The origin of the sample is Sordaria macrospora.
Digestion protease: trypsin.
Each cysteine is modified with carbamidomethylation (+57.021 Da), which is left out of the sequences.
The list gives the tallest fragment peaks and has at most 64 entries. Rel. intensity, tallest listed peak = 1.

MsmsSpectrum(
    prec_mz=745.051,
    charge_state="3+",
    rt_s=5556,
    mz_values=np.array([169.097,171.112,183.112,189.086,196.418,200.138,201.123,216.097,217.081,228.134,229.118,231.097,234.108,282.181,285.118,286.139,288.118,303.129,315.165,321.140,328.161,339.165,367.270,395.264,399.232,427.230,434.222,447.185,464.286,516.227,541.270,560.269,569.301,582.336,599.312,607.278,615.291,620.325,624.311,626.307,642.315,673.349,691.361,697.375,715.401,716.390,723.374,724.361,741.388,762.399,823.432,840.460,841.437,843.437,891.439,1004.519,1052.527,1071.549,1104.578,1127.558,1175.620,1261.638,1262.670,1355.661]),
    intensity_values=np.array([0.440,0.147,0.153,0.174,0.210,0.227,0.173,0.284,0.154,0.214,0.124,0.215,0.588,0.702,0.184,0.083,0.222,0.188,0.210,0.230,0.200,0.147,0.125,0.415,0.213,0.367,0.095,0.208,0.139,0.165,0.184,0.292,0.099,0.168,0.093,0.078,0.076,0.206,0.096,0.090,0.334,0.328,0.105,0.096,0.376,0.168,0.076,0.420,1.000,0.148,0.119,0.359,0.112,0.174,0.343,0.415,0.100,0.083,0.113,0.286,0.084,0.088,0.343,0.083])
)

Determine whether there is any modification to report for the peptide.
No modifications to list.

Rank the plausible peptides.
AAQGVTNVVTEGIDYPALLSTN [99%]

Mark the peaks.
741.388 -> b(8), 282.181 -> internal PAL, 234.108 -> y(2), 724.361 -> b(8)-NH3, 395.264 -> internal PALL, 715.401 -> y(7), 427.230 -> b(5), 840.460 -> b(9), 642.315 -> b(7), 1127.558 -> b(12), 216.097 -> y(2)-H2O, 321.140 -> y(3), 288.118 -> internal TEG, 399.232 -> a(5), 315.165 -> internal VTN, 447.185 -> internal DYPA, 328.161 -> b(4), 303.129 -> y(3)-H2O, 217.081 -> y(2)-NH3, 823.432 -> b(9)-NH3, 1052.527 -> b(11)-H2O, 624.311 -> b(7)-H2O, 697.375 -> y(7)-H2O, 434.222 -> y(4), 1355.661 -> b(14), 286.139 -> internal GID, 723.374 -> b(8)-H2O

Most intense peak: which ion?
The m/z 741.388 peak is b(8), meaning the first 8 residues (AAQGVTNV), charge 1+.

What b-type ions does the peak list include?
b4, b5, b7, b8, b9, b12 and b14.

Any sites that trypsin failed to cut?
No missed sites.